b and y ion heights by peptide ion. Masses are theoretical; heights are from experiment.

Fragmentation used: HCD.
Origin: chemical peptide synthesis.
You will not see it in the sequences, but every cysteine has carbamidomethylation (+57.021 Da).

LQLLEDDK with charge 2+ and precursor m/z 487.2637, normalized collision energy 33
732.377 ... 100 y6
242.150 ... 65 b2
262.140 ... 56 y2
619.293 ... 51 y5
506.209 ... 41 y4
377.167 ... 34 y3
147.113 ... 23 y1
860.436 ... 12 y7
355.234 ... 10 b3
310.150 ... 2 y5(2+)

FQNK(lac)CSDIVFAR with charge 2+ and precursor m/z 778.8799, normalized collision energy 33
807.436 ... 100 y7
276.134 ... 89 b2
605.377 ... 71 y5
393.224 ... 61 y3
175.119 ... 59 y1
492.293 ... 51 y4
720.404 ... 28 y6
390.177 ... 25 b3
590.293 ... 25 b4
246.156 ... 25 y2
1164.535 ... 15 b9
476.695 ... 5 b7(2+)

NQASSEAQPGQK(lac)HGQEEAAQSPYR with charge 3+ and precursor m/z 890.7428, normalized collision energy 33
927.940 ... 100 y16(2+)
243.109 ... 48 b2
175.119 ... 37 y1
1235.565 ... 36 y11
1372.624 ... 27 y12
314.146 ... 26 b3
1179.041 ... 19 y21(2+)
1092.009 ... 15 y19(2+)
1214.560 ... 14 y22(2+)
522.267 ... 12 y4
1854.873 ... 12 y16
921.442 ... 12 y8

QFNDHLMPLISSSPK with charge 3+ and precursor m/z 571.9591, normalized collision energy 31
147.113 ... 100 y1
828.483 ... 87 y8
244.166 ... 83 y2
505.262 ... 75 y5
618.346 ... 70 y6
731.430 ... 39 y7
414.745 ... 34 y8(2+)
321.635 ... 22 b5(2+)
418.230 ... 17 y4
959.523 ... 16 y9
378.177 ... 13 b6(2+)
331.198 ... 12 y3
642.263 ... 9 b5
719.872 ... 7 y13(2+)
1096.524 ... 4 b9
443.697 ... 4 b7(2+)
755.347 ... 3 b6
793.406 ... 3 y14(2+)
309.676 ... 1 y6(2+)
1209.666 ... 1 y11
1072.607 ... 1 y10

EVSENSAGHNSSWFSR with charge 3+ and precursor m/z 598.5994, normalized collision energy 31
175.119 ... 100 y1
783.340 ... 42 y14(2+)
675.303 ... 19 y12(2+)
574.765 ... 19 y10(2+)
409.219 ... 17 y3
618.281 ... 16 y11(2+)
883.406 ... 13 y7
229.118 ... 10 b2
539.247 ... 10 y9(2+)
262.151 ... 9 y2
1077.486 ... 9 y9
595.299 ... 8 y4
510.736 ... 8 y8(2+)
774.326 ... 7 b8
769.363 ... 6 y6
1349.598 ... 5 y12
682.331 ... 4 y5
1020.465 ... 2 y8
341.669 ... 2 y5(2+)
766.824 ... 2 b14(2+)
445.193 ... 2 b4
316.150 ... 1 b3
1148.523 ... 1 y10

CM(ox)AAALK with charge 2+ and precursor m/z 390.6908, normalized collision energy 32
147.113 ... 100 y1
473.308 ... 33 y5
260.197 ... 13 y2
620.344 ... 10 y6
331.234 ... 9 y3
310.675 ... 4 y6(2+)
402.271 ... 4 y4

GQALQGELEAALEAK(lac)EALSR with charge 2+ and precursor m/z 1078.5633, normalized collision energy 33
257.124 ... 100 b3
186.087 ... 66 b2
175.119 ... 60 y1
1159.632 ... 52 y10
1359.711 ... 48 y12
846.468 ... 47 y7
975.511 ... 47 y8
1088.595 ... 42 y9
1230.669 ... 34 y11
1658.859 ... 31 y15
446.272 ... 23 y4
575.315 ... 21 y5
262.151 ... 17 y2
370.208 ... 16 b4

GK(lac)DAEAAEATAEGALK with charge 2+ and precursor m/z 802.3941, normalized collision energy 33
1031.537 ... 100 y11
373.172 ... 80 b3
258.145 ... 65 b2
960.500 ... 56 y10
1346.643 ... 49 y14
1160.579 ... 43 y12
889.463 ... 41 y9
1231.616 ... 41 y13
689.383 ... 40 y7
760.420 ... 38 y8
147.113 ... 32 y1
388.255 ... 29 y4
444.209 ... 25 b4
260.197 ... 23 y2
588.335 ... 22 y6
573.251 ... 22 b5
517.298 ... 19 y5

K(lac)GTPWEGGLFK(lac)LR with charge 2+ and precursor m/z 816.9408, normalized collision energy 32
359.193 ... 100 b3
1274.689 ... 96 y10
862.515 ... 66 y7
991.557 ... 62 y8
258.145 ... 58 b2
637.848 ... 50 y10(2+)
1177.636 ... 26 y9
635.388 ... 18 y4
805.493 ... 17 y6
175.119 ... 15 y1
488.319 ... 12 y3
288.203 ... 10 y2
688.372 ... 9 y11(2+)
1432.758 ... 7 y12
748.472 ... 5 y5
1375.737 ... 5 y11
589.322 ... 4 y9(2+)
642.325 ... 3 b5
456.245 ... 2 b4
771.367 ... 2 b6
443.209 ... 1 b8(2+)
386.187 ... 1 b6(2+)
716.883 ... 1 y12(2+)
1345.679 ... 1 b11
828.389 ... 1 b7

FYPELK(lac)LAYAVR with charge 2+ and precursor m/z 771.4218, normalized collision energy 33
1231.704 ... 100 y10
1005.609 ... 64 y8
692.409 ... 61 y6
616.356 ... 61 y10(2+)
892.525 ... 52 y7
579.325 ... 42 y5
1134.652 ... 34 y9
508.288 ... 19 y4
175.119 ... 14 y1
345.224 ... 10 y3
311.139 ... 7 b2
274.187 ... 5 y2
503.308 ... 4 y8(2+)
697.888 ... 3 y11(2+)
446.766 ... 2 y7(2+)
650.318 ... 1 b5
537.234 ... 1 b4
850.435 ... 1 b6
408.192 ... 1 b3
1394.768 ... 1 y11